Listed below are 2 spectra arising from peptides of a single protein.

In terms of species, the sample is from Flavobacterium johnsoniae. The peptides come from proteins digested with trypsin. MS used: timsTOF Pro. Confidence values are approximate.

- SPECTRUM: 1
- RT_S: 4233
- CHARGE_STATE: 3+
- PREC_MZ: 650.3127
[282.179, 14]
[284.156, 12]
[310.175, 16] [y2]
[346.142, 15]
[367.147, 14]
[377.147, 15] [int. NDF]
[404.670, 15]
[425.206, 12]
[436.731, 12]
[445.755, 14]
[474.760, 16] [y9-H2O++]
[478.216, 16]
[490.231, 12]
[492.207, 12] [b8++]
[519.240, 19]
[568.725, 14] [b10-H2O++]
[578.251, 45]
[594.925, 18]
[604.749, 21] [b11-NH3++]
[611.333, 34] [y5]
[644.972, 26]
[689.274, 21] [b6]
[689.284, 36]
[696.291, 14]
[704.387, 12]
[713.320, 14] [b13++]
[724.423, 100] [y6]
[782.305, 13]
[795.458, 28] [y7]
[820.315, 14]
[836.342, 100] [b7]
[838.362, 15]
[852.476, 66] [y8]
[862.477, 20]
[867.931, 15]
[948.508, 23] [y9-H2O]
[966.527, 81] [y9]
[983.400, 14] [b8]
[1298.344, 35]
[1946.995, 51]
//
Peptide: SEDKNDFFNGALSLTYK [99%]

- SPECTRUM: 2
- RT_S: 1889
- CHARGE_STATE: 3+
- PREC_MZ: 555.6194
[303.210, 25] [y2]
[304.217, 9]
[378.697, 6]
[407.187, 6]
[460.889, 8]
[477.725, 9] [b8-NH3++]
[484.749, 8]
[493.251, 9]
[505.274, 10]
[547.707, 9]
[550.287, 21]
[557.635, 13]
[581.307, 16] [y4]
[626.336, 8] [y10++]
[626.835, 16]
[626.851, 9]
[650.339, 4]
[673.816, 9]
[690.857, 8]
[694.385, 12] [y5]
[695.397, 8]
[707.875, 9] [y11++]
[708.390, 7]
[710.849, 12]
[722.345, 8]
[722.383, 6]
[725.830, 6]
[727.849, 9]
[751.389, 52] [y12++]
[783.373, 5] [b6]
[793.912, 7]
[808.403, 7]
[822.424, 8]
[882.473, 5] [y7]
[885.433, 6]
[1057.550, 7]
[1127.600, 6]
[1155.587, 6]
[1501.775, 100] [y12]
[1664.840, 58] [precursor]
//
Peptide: YSYNRVTSLYDKR [99%]

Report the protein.
TonB-linked outer membrane protein, SusC/RagA family (SAMN05444388_10228, A0A1M5IBV6).

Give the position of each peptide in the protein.
SEDKNDFFNGALSLTYK (437-453), YSYNRVTSLYDKR (464-476).

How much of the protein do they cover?
A total of 30 of 1010 residues (3%).